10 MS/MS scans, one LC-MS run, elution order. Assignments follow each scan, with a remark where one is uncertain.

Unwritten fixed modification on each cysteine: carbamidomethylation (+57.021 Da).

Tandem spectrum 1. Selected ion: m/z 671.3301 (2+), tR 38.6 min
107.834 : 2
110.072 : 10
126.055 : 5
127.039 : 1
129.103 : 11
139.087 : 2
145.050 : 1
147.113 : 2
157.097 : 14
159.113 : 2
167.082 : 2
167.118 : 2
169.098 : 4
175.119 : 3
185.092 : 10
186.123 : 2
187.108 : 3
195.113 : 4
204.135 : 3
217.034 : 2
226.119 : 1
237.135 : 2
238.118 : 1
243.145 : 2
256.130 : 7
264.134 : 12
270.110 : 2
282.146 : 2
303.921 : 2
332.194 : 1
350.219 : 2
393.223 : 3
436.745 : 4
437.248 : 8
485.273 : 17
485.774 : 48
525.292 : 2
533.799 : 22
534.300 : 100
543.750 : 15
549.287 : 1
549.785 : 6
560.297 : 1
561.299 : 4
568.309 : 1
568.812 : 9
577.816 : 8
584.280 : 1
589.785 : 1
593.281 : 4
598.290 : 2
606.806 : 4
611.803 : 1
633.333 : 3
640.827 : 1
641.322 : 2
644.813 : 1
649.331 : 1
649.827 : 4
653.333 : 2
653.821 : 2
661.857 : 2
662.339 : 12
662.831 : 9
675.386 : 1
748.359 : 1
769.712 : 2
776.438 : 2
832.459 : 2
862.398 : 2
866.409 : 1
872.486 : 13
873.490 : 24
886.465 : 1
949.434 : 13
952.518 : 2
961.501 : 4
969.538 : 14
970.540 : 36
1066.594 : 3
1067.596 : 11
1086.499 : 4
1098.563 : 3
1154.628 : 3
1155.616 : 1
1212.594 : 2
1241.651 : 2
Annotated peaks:
* 175.119 = y1 +R
* 633.333 = y6
* 748.359 = y7 +D
* 862.398 = y8 +N
* 949.434 = y9 +S
* 1086.499 = y10 +H
* 543.750 = y10(2+)
* 593.281 = y11(2+) +V
* 157.097 = b1 +(carb)-L
* 393.223 = b3 +VH
* 584.280 = b11(2+)
* 129.103 = a1
* 110.072 = H immonium
Top candidate: (carb)-LVHSNDGTQTAR (confidence 35%)

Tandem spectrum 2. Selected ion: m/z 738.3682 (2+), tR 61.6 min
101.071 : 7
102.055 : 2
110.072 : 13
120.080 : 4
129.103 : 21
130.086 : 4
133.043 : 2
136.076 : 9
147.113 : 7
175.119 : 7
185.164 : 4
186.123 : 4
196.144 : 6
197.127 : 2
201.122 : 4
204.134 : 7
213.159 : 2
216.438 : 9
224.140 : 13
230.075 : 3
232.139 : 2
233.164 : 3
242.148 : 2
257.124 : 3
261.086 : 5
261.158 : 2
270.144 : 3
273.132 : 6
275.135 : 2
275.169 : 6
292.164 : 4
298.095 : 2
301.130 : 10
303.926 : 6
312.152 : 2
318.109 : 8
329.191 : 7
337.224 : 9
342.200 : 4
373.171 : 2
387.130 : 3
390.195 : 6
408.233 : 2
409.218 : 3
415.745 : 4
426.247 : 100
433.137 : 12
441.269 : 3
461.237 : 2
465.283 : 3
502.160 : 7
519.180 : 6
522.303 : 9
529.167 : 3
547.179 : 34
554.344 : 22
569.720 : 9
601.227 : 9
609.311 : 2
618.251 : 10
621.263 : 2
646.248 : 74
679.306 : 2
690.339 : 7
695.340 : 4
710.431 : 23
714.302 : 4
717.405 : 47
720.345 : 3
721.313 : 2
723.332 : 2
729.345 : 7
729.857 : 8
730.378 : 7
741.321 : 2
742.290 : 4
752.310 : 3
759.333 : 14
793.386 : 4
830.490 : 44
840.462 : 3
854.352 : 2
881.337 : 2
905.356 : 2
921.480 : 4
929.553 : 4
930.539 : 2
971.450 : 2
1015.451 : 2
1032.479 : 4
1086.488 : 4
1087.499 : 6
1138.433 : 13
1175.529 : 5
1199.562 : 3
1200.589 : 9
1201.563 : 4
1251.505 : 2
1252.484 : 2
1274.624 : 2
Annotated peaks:
* 175.119 = y1 +R
* 232.139 = y2 +G
* 329.191 = y3 +P
* 426.247 = y4 +P
* 554.344 = y5 +K
* 717.405 = y6 +Y
* 830.490 = y7 +I
* 415.745 = y7(2+)
* 929.553 = y8 +V
* 465.283 = y8(2+)
* 522.303 = y9(2+) +N
* 261.086 = b2 +YN(-nh3)
* 318.109 = b3 +G
* 433.137 = b4 +D
* 547.179 = b5 +N
* 646.248 = b6 +V
* 759.333 = b7 +I
* 408.233 = y4-H2O
* 409.218 = y4-NH3
* 529.167 = b5-H2O
* 741.321 = b7-H2O
* 1032.479 = b9-H2O
* 618.251 = a6
* 729.857 = parent-NH3(2+)
* 185.164 = int. VI-CO
* 213.159 = int. VI
* 230.075 = int. DN
* 292.164 = int. YK
* 136.076 = Y immonium
Top candidate: YN(-nh3)GDNVIYKPPGR (confidence 70%)

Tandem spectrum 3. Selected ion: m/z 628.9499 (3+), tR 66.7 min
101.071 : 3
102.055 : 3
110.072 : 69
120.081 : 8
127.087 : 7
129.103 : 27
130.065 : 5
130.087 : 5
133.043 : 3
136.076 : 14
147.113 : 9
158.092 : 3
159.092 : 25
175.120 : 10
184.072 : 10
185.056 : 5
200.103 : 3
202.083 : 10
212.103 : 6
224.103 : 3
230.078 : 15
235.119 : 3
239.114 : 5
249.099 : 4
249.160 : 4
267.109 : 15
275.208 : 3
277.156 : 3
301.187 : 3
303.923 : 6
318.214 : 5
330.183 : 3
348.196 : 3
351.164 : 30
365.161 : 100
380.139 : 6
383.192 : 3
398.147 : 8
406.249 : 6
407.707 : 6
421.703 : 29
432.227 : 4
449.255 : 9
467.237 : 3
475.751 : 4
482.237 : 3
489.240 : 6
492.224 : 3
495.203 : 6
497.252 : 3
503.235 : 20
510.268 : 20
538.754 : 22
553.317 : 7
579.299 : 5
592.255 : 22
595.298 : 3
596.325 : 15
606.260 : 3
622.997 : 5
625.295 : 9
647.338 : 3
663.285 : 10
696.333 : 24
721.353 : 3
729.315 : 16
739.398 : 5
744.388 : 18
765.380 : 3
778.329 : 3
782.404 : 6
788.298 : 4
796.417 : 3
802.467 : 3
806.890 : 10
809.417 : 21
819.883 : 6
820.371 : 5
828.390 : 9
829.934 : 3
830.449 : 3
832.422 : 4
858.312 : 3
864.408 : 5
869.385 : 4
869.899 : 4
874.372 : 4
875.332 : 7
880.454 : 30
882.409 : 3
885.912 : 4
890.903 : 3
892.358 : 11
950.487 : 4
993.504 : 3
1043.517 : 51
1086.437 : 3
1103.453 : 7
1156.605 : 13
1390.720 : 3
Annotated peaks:
* 147.113 = y1 +K
* 318.214 = y2 +K(carb)
* 449.255 = y3 +M
* 596.325 = y4 +F
* 782.404 = y5 +W
* 993.504 = y7 +PN
* 497.252 = y7(2+)
* 828.390 = y13(2+)
* 885.912 = y14(2+) +D
* 230.078 = b2 +ND
* 892.358 = b8
* 1103.453 = b10 +PN
* 129.103 = y1-H2O
* 130.087 = y1-NH3
* 301.187 = y2-NH3
* 432.227 = y3-NH3
* 579.299 = y4-NH3
* 765.380 = y5-NH3
* 383.192 = y5-NH3(2+)
* 819.883 = y13-NH3(2+)
* 875.332 = b8-NH3
* 202.083 = a2
* 492.224 = int. YRGD
* 120.081 = F immonium
* 136.076 = Y immonium
* 159.092 = W immonium
Top candidate: NDGNYRGDPNWFMK(carb)K (confidence 90%)
Modifications: carbamylation on K14; Formula: C82H117N25O25S; Order not shown by the fragments: G3-D8, P9-N10

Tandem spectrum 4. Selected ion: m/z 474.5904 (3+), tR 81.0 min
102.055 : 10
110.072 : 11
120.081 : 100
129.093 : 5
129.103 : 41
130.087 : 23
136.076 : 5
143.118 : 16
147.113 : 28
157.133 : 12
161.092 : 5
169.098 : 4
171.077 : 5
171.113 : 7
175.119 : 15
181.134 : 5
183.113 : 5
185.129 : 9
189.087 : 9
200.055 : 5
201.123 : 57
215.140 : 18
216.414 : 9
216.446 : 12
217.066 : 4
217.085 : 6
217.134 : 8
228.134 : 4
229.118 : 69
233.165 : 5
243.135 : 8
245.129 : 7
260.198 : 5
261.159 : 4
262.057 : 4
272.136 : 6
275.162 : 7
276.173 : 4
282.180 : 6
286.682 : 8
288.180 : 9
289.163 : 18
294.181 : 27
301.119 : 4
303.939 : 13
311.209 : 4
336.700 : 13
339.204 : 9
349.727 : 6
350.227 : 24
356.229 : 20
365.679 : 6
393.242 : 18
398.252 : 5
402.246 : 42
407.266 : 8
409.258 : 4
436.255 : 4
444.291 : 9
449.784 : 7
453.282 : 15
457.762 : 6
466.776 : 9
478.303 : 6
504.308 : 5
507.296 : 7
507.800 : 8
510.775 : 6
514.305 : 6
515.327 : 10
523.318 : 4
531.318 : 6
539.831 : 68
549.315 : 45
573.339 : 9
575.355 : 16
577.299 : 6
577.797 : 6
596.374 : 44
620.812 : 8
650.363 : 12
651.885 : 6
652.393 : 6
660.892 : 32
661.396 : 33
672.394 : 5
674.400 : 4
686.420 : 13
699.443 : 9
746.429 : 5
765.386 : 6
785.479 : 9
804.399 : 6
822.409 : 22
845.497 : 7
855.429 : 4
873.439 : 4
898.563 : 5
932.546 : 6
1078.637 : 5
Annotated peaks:
* 175.119 = y1 +R
* 289.163 = y2 +N
* 402.246 = y3 +L
* 549.315 = y4 +F
* 275.162 = y4(2+)
* 650.363 = y5 +T
* 765.386 = y6 +N(deam)
* 822.409 = y7 +G
* 356.229 = b3 +KLN
* 453.282 = b4 +P
* 873.439 = b8
* 272.136 = y2-NH3
* 804.399 = y7-H2O
* 339.204 = b3-NH3
* 436.255 = b4-NH3
* 855.429 = b8-H2O
* 120.081 = F immonium
Top candidate: KLNPFGN(deam)TFLNR (confidence 99%)
Modifications: deamidation on N7; Formula: C65H100N18O18; Order not shown by the fragments: K1-N3

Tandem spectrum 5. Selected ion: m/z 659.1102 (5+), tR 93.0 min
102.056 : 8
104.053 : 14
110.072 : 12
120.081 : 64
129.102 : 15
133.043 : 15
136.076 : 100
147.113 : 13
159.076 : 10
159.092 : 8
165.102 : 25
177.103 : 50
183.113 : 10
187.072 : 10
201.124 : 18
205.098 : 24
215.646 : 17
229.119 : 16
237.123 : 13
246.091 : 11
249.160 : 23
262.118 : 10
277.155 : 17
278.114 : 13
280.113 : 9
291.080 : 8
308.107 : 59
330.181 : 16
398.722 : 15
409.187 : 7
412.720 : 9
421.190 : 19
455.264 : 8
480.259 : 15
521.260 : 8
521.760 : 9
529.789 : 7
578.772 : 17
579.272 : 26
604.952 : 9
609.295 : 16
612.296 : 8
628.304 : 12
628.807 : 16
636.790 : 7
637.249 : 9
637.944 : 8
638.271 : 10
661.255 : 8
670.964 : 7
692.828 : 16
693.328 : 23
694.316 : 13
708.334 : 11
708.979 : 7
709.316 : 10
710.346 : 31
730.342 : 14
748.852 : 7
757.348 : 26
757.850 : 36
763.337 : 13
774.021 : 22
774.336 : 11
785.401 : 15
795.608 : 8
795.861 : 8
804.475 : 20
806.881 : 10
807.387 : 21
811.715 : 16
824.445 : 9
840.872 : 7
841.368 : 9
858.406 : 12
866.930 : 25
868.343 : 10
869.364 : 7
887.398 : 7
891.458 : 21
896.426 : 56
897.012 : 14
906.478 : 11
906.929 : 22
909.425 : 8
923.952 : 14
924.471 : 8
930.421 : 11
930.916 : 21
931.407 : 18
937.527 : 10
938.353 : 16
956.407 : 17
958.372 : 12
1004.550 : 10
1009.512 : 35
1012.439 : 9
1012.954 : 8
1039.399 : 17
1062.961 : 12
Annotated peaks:
* 147.113 = y1 +K
* 708.334 = y6
* 636.790 = y11(2+)
* 956.407 = y16(2+)
* 637.944 = y16(3+)
* 670.964 = y17(3+) +V
* 1062.961 = y18(2+) +N
* 708.979 = y18(3+)
* 763.337 = y19(3+) +Y
* 909.425 = y23(3+)
* 229.119 = b2 +LD
* 891.458 = b8
* 1004.550 = b9 +I
* 129.102 = y1-H2O
* 201.124 = a2
* 421.190 = int. LFC
* 110.072 = H immonium
* 120.081 = F immonium
* 133.043 = C(cam) immonium
* 136.076 = Y immonium
* 159.092 = W immonium
* 709.316 = y18(3+) isotope
Top candidate: LDSLHPDLIYNVSWNHN(deam)GSLFCSACKDK (confidence 70%); or LDSLHPDLIYNVSWN(deam)HNGSLFCSACKDK (confidence 10%)

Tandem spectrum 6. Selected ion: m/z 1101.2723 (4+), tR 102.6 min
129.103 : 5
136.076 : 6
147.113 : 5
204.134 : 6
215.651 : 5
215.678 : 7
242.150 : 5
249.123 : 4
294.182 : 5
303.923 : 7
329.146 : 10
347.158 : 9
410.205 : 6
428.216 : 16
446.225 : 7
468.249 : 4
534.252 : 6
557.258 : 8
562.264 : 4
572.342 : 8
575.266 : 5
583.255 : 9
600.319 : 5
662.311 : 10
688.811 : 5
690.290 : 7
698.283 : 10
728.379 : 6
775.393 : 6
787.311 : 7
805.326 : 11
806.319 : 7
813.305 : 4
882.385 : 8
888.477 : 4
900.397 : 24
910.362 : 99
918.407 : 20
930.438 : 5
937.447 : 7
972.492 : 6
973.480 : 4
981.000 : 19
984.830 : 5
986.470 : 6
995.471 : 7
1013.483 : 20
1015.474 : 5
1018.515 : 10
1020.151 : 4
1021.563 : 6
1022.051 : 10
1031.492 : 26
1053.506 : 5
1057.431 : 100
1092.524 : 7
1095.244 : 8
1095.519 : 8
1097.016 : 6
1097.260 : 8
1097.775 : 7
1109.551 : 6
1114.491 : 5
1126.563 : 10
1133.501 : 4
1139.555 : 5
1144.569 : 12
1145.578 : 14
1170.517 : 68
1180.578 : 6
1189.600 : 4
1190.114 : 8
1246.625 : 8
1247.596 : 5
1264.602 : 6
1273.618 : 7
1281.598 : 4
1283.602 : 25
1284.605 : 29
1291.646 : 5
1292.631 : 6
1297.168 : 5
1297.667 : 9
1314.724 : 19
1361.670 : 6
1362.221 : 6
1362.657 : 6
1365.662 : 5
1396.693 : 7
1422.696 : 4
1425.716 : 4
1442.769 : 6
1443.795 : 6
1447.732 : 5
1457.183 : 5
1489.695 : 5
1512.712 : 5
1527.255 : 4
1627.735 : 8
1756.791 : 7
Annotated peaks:
* 147.113 = y1 +K
* 204.134 = y2 +G
* 562.264 = y5 +WGN(deam)
* 1133.501 = y10
* 986.470 = y17(2+)
* 1457.183 = y26(2+)
* 1114.491 = b9
* 688.811 = b11(2+) +YV
* 1489.695 = b12 +L
* 129.103 = y1-H2O
* 1189.600 = y21-H2O(2+)
* 1097.016 = parent-NH3(4+)
* 136.076 = Y immonium
* 1097.260 = parent-NH3(4+) isotope
Top candidate: RFDFMGTCVYVLAQTCGNRPGLHQFTVLQENEAWGN(deam)GK (confidence 55%)

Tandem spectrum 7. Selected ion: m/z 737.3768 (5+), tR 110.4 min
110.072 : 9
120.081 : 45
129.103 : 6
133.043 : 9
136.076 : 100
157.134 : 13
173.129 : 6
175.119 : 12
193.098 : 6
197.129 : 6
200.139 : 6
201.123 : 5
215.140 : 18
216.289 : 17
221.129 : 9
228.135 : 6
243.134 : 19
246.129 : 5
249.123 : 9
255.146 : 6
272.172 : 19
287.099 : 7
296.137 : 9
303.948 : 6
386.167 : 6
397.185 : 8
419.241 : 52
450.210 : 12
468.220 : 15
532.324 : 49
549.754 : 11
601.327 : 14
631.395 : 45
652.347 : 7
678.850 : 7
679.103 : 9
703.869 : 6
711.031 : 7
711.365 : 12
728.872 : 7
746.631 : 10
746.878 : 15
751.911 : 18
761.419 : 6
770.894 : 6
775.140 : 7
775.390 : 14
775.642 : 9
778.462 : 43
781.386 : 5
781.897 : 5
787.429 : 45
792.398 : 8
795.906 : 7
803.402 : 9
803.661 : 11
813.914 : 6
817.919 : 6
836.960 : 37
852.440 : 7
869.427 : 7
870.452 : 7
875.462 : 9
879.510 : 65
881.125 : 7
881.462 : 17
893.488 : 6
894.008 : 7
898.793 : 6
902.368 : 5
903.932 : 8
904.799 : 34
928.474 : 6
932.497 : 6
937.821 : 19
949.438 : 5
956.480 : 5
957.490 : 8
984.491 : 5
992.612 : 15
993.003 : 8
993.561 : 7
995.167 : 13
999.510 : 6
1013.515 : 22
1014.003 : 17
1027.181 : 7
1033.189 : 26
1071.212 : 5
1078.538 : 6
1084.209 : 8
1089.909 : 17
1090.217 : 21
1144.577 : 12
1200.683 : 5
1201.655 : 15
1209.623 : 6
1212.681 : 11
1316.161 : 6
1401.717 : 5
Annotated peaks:
* 175.119 = y1 +R
* 652.347 = y4 +WYK
* 1201.655 = y9
* 601.327 = y9(2+)
* 751.911 = y12(2+) +SLT
* 787.429 = y13(2+) +A
* 836.960 = y14(2+) +V
* 893.488 = y15(2+) +L
* 1144.577 = y19(2+)
* 937.821 = y24(3+)
* 243.134 = b2 +IE
* 869.427 = b17(2+)
* 949.438 = b18(2+) +C
* 803.402 = b16-H2O(2+)
* 215.140 = a2
* 296.137 = int. GHT
* 110.072 = H immonium
* 133.043 = C(cam) immonium
* 136.076 = Y immonium
Top candidate: IESSSPSLAN(deam)GHTLDLNCLVASLTPHTITWYKR (confidence 65%); or IESSSPSLANGHTLDLN(deam)CLVASLTPHTITWYKR (confidence 5%)

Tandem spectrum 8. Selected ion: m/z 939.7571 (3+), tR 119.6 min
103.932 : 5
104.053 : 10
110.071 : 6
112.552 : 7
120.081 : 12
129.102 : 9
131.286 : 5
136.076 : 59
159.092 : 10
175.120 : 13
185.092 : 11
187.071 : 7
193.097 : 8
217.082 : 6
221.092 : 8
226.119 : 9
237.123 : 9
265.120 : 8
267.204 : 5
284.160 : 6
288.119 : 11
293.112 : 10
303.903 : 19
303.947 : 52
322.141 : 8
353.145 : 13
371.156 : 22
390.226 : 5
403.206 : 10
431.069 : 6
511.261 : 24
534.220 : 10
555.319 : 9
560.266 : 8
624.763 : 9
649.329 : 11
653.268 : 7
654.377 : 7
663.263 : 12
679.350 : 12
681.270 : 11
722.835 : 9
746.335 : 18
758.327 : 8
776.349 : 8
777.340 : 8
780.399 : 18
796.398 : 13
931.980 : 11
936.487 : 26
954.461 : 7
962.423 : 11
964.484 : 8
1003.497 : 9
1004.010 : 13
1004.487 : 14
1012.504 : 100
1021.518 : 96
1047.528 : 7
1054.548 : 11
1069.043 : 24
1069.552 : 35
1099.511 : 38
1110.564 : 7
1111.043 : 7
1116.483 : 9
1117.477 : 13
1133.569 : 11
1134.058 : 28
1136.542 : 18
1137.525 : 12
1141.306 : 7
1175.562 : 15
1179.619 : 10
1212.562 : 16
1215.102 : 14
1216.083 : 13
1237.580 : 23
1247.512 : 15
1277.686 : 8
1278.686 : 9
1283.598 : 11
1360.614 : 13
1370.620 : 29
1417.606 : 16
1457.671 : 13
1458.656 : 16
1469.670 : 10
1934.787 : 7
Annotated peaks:
* 175.120 = y1 +R
* 649.329 = y5
* 796.398 = y6 +F
* 1021.518 = y8 +PQ
* 511.261 = y8(2+)
* 1136.542 = y9 +D
* 1237.580 = y10 +T
* 1457.671 = y12 +GY
* 1116.483 = b9
* 1247.512 = b10 +M
* 1360.614 = b11 +L
* 1417.606 = b12 +G
* 1003.497 = y8-H2O
* 1004.487 = y8-NH3
* 560.266 = y9-NH3(2+)
* 322.141 = int. GYT
* 104.053 = M immonium
* 110.071 = H immonium
* 120.081 = F immonium
* 136.076 = Y immonium
* 159.092 = W immonium
Top candidate: LDWSHNFTN(deam)MLGYTDPQFTELMR (confidence 45%); or LDWSHN(deam)FTNMLGYTDPQFTELMR (confidence 35%)

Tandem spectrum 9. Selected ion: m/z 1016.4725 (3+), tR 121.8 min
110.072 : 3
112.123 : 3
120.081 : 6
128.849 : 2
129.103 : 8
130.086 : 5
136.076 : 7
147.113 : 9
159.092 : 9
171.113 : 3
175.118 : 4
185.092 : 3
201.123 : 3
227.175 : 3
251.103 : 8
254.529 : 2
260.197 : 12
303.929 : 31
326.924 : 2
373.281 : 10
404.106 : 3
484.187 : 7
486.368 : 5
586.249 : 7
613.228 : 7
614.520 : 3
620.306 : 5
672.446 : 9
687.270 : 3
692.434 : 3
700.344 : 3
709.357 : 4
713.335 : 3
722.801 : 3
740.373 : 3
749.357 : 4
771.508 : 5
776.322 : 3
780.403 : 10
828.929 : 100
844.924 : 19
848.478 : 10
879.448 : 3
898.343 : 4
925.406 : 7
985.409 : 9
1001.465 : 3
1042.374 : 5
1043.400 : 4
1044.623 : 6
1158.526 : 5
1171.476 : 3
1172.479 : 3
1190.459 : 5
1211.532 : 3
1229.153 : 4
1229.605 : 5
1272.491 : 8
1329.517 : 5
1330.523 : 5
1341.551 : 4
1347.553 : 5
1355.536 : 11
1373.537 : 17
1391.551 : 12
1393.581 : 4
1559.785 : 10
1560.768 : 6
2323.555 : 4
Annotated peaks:
* 147.113 = y1 +K
* 260.197 = y2 +L
* 373.281 = y3 +L
* 486.368 = y4 +L
* 672.446 = y5 +W
* 771.508 = y6 +V
* 1044.623 = y8 +CI
* 1559.785 = y12
* 780.403 = y12(2+)
* 828.929 = y13(2+) +P
* 879.448 = y14(2+) +T
* 898.343 = b6
* 1042.374 = b8 +GS
* 1391.551 = b11 +FTT
* 129.103 = y1-H2O
* 130.086 = y1-NH3
* 1272.491 = b10-H2O
* 1373.537 = b11-H2O
* 687.270 = b11-H2O(2+)
* 251.103 = a2
* 227.175 = int. LL
* 484.187 = int. PPCE
* 613.228 = int. PPCEE
* 110.072 = H immonium
* 120.081 = F immonium
* 136.076 = Y immonium
* 159.092 = W immonium
Top candidate: DYW(diox)TYHGSFTTPPCEECIVWLLLK (confidence 80%)

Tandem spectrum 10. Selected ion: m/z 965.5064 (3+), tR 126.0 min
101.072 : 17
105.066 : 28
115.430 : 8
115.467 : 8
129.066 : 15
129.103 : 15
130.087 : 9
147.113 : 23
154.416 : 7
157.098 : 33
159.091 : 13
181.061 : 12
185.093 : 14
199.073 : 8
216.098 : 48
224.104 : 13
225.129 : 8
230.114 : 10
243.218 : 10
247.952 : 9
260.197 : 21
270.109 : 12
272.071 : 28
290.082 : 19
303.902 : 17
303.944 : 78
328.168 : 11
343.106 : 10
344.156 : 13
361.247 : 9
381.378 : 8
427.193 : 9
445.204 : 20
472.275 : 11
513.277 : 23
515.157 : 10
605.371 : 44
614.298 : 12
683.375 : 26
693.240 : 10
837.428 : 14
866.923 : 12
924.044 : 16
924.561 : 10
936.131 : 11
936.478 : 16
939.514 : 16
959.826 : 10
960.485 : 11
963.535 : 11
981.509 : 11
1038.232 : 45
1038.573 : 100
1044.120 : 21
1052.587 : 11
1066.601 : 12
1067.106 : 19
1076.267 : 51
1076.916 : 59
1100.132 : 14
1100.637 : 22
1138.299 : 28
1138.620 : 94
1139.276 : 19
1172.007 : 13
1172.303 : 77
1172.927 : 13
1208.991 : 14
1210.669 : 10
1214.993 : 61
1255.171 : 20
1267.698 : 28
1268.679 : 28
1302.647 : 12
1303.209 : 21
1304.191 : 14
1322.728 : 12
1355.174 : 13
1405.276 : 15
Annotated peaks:
* 147.113 = y1 +K
* 260.197 = y2 +L
* 472.275 = y4 +PD
* 683.375 = y6 +PN
* 939.514 = y8 +QK
* 1100.132 = y19(2+)
* 1267.698 = y22(2+) +N(deam)GY
* 1303.209 = y23(2+) +A
* 290.082 = b2 +EC
* 129.103 = y1-H2O
* 130.087 = y1-NH3
* 272.071 = b2-H2O
* 343.106 = b3-H2O
* 515.157 = b5-H2O
* 959.826 = parent-NH3(3+)
* 101.072 = Q immonium
* 1100.637 = y19(2+) isotope
Top candidate: ECAN(deam)GYLELLDHVLLTLQKPNPDLK (confidence 85%)
Modifications: deamidation on N4; Formula: C129H208N32O41S; Order not shown by the fragments: E1-C2, N4-Y6, L7-L17, Q18-K19, P20-N21, P22-D23

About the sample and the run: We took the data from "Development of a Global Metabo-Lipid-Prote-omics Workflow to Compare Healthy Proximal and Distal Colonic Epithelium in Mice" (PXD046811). The origin of the sample is Mus musculus. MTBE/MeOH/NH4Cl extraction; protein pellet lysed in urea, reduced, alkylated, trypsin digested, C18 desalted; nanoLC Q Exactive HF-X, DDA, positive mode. Sample details: genotype: wild type; health: healthy. Proteins were digested with trypsin. Instrument: Q Exactive HF-X; fragmentation: HCD.